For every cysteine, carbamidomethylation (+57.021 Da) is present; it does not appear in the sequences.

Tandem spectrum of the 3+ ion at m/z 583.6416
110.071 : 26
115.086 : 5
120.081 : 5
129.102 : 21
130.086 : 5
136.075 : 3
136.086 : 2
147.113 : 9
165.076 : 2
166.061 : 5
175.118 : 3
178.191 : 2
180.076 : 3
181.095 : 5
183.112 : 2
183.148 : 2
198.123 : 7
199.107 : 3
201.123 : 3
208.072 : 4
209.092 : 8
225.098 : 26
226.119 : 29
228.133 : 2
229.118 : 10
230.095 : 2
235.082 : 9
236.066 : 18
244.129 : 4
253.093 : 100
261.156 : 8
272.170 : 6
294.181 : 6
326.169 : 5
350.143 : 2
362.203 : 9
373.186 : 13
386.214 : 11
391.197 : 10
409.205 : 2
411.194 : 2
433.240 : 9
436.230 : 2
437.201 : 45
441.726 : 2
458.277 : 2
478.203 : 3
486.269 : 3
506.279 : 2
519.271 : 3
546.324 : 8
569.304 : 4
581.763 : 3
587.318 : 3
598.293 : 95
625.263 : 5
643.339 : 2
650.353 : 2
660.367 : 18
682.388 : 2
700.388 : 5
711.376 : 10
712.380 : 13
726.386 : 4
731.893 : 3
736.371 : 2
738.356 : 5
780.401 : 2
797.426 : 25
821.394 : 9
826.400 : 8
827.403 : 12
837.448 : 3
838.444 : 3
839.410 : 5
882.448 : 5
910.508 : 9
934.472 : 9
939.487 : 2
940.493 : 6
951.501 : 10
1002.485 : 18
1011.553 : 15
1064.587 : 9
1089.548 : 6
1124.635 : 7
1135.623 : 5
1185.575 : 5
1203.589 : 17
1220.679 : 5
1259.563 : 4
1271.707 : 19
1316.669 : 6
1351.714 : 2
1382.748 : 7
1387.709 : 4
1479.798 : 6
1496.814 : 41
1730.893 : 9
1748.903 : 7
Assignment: DHPQFLTLHNLATNK
Chance of being right: 99%
Calculated mass: 1747.9006 Da | Precursor error: +1.4 ppm | Intensity explained: 56% | Bond coverage: 13 of 14
Annotated peaks:
ion	m/z
y1	147.113
y2	261.156
y3	362.203
y4	433.240
y5	546.324
y6	660.367
y7	797.426
y8	910.508
y9	1011.553
y9^2	506.279
y10	1124.635
y11	1271.707
y12^2	700.388
y13	1496.814
b2	253.093
b3	350.143
b4	478.203
b6	738.356
b7	839.410
b9	1089.548
b10	1203.589
b11	1316.669
b12	1387.709
y1-H2O	129.102
y1-NH3	130.086
y2-NH3	244.129
y6-NH3	643.339
y7-NH3	780.401
y12-NH3	1382.748
y13-NH3	1479.798
b2-H2O	235.082
b7-H2O	821.394
b8-H2O	934.472
b10-H2O	1185.575
b13-NH3^2	736.371
a2	225.098
precursor	1748.903
internal PQ-CO	198.123
internal PQ	226.119
internal NL	228.133
internal PQF	373.186
internal HNLA	436.230
internal PQFL	486.269
internal PQFLT	587.318
imm H	110.071
imm F	120.081

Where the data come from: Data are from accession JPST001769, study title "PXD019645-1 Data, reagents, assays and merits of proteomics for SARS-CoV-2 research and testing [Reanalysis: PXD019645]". Protease: trypsin. The peptides were measured on Orbitrap Fusion Lumos.